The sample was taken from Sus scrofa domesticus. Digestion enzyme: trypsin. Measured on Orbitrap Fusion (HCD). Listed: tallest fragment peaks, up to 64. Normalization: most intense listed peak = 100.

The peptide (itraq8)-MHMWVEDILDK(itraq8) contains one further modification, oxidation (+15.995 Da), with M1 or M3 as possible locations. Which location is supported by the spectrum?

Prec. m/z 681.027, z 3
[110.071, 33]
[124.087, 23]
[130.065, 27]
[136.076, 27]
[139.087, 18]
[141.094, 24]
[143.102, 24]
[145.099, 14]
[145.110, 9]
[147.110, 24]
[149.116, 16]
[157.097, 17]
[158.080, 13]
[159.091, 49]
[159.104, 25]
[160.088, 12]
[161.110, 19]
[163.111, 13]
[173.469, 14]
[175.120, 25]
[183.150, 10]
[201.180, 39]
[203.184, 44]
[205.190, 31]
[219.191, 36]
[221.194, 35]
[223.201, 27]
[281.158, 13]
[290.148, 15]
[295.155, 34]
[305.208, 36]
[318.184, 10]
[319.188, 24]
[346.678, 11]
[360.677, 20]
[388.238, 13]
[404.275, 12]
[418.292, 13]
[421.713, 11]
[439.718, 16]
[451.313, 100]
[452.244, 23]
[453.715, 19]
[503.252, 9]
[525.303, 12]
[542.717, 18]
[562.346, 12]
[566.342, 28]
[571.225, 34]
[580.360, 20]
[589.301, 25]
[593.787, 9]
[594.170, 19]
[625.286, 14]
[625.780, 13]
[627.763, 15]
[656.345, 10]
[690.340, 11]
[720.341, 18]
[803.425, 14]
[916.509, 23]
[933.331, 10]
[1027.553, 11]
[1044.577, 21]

Judged by b2(2+) at 295.155, b1 at 452.244 and b2 at 589.301, the fit is to M1 and not to M3. The modified residue is M1: (itraq8)-M(ox)HMWVEDILDK(itraq8).

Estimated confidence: high, 99%
Fragment assignments:
ion	m/z
imm. H	110.07
imm. W	159.09
b2(2+)	295.16
tag ion	305.21
b3(2+)	360.68
y4-17(2+)	388.24
y1	451.31
b1	452.24
b4(2+)	453.72
b5(2+)	503.25
b2-64	525.30
y2	566.34
b2	589.30
b7(2+)	625.29
b3-64	656.35
b3	720.34